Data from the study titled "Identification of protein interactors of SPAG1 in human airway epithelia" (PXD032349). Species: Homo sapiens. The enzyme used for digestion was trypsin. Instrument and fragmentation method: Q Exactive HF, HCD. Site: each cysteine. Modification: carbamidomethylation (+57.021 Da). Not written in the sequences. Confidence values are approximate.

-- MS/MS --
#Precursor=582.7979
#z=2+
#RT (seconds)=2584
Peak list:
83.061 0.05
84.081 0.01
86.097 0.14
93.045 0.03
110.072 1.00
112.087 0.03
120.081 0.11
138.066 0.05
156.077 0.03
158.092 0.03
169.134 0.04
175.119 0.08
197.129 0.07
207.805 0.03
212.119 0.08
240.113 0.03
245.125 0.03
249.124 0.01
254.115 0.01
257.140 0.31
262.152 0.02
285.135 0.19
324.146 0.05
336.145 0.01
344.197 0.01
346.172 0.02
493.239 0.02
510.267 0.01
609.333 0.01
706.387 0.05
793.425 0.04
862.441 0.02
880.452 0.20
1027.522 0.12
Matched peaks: 110.072 [Imm-H]; 112.087 [Imm-R-NH3]; 120.081 [Imm-F]; 158.092 [y1-NH3]; 169.134 [int PV-CO]; 175.119 [y1]; 197.129 [int PV]; 245.125 [y2-NH3]; 249.124 [int FT]; 257.140 [a2]; 262.152 [y2]; 285.135 [b2]; 344.197 [int PVF]; 346.172 [y3-NH3]; 493.239 [y4-NH3]; 510.267 [y4]; 609.333 [y5]; 706.387 [y6]; 793.425 [y7]; 862.441 [y8-H2O]; 880.452 [y8]; 1027.522 [y9]
Call: HFSSPVFTSR
Posterior probability: 90%
Could also be: none
Mods: none
Formula: C53H77N15O15
Calculated mass: 1163.5724 Da
Error: +7.6 ppm
Bonds covered: 8 of 9
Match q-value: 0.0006
Protein match: Keratin, type II cytoskeletal 7 (KRT7, P08729)
Residues: 4-13
Measured neutral mass: 1163.581 Da